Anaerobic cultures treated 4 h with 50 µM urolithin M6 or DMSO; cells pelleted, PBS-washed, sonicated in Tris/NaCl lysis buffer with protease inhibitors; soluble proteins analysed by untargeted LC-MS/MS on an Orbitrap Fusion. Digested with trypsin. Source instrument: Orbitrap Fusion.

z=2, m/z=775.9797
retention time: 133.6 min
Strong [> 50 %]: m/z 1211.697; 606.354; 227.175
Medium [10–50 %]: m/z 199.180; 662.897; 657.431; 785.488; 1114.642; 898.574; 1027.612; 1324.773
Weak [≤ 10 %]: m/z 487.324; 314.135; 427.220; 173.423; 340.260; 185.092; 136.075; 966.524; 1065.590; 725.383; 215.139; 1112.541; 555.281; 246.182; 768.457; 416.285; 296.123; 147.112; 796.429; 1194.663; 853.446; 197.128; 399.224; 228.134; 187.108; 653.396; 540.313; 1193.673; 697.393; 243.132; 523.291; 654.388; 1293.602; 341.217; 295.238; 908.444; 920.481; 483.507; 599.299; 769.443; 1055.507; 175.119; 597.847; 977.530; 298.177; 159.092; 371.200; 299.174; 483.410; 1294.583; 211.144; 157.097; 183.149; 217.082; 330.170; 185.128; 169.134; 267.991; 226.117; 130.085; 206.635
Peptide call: IIIPSEIQGIAGLVK
Assignment confidence: secure
Alternatives: none
Modifications: none
Share of listed intensity explained: 84%
Bond coverage: 11 of 14
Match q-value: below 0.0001
Protein match: SPFH/Band 7/PHB domain protein (CLOSTASPAR_03963, C0D3X2)
Position in protein: 290-304
Observed mass: 1549.945 Da
Residues the ladder does not order: G9-I10, G12-L13
Matched peaks:
mz,ion
130.085,y1-NH3
147.112,y1
157.097,PS-CO internal
183.149,IP-CO internal
185.092,PS internal
185.128,IA internal
199.180,a2
211.144,IP internal
215.139,EI-CO internal
217.082,SE internal
227.175,b2
243.132,EI internal
246.182,y2
296.123,PSE-H2O internal
298.177,IPS internal
299.174,IQG internal
314.135,PSE internal
340.260,b3
341.217,AGLV internal
416.285,y4
427.220,IPSE internal
487.324,y5
555.281,PSEIQ internal
597.847,y12-NH3(2+)
606.354,y12(2+)
653.396,b6
654.388,y13-NH3(2+)
657.431,y7
662.897,y13(2+)
768.457,y8-NH3
785.488,y8
898.574,y9
1027.612,y10
1114.642,y11
1193.673,y12-H2O
1194.663,y12-NH3
1211.697,y12
1324.773,y13